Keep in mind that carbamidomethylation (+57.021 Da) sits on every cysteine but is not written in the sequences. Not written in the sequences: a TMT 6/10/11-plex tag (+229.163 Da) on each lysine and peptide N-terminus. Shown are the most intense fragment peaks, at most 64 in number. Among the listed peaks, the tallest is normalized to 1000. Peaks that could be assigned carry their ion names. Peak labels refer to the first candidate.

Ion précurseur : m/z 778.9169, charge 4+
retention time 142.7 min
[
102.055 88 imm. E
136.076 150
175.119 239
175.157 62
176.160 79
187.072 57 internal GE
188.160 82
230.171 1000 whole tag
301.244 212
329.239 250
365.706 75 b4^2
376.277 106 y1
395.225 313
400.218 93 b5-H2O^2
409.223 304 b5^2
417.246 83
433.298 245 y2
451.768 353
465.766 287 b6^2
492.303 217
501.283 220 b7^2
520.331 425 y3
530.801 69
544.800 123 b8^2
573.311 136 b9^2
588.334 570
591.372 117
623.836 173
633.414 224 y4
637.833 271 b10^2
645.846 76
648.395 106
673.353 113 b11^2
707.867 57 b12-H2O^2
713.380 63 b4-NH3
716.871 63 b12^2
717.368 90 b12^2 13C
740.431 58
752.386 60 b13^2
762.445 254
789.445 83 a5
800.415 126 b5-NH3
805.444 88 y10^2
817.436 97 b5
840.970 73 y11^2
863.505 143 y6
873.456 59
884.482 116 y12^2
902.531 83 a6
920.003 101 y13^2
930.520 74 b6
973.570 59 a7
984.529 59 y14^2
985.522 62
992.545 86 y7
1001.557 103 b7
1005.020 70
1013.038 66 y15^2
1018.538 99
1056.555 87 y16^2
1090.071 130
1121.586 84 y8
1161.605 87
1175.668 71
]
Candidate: RTENSLASGEASAMKEETELSGK
Confidence: 99%
Alternatives: none close
Mods: only the fixed ones
Elemental formula: C121[13C]12H225N32[15N]3O47S
Calculated monoisotopic mass: 3111.6326 Da
Backbone bonds with an ion: 17 of 22
From protein: Spliceosome associated factor 3, U4/U6 recycling protein (Sart3, Q9JLI8)
Residues: 647-669
Observed mass: 3111.638 Da

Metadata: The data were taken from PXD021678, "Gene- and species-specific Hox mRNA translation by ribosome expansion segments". Species: Mus musculus. Sample conditions: strain: C3H/10T1/2; material: cell lysate; extract: 4xS1m aptamer RNA pulldown, RNase A eluate. Digestion was done with trypsin. The measurements used LTQ Orbitrap Elite as the mass spectrometer and HCD for fragmentation.